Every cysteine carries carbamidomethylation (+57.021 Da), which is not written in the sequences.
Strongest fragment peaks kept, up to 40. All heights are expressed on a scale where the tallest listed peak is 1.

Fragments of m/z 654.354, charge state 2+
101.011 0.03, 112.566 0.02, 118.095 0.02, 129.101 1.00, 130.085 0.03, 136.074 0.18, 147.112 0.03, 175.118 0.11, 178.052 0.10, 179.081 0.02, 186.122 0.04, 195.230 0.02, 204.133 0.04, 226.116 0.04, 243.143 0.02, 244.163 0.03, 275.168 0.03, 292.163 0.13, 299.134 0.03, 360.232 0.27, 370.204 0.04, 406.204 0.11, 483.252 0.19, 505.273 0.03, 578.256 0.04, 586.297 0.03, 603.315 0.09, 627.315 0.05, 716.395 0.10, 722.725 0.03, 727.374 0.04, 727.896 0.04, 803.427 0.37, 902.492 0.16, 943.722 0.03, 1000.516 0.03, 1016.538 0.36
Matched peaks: 175.12 is y(1); 360.23 is y(3); 603.32 is y(5); 716.40 is y(6); 803.43 is y(7); 902.49 is y(8); 1016.54 is y(9); 292.16 is b(2); 406.20 is b(3); 505.27 is b(4); 586.30 is y(5)-NH3; 186.12 is int KG; 243.14 is int KN; 136.07 is Imm-Y
Suggested sequence: YKNVSIQDKGR
Assignment confidence: 0.99
Other contenders: none in contention
Calculated mass: 1306.6993 Da; Intensity explained: 51%; Bond coverage: 7 of 10; Organism: Streptomyces coelicolor; Residues whose order the peaks leave open: Y1-K2, Q7-D8, K9-G10

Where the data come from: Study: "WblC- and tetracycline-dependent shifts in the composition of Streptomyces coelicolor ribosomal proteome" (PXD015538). The sample was obtained from Streptomyces coelicolor A3(2). Conditions of this sample: strain: A3(2); material: 70S ribosome fraction; genotype: wblC deletion mutant; treatment: tetracycline; dose: 0.25 µg/ml; time: 2 h. Digest: trypsin. Acquired on Q Exactive with HCD.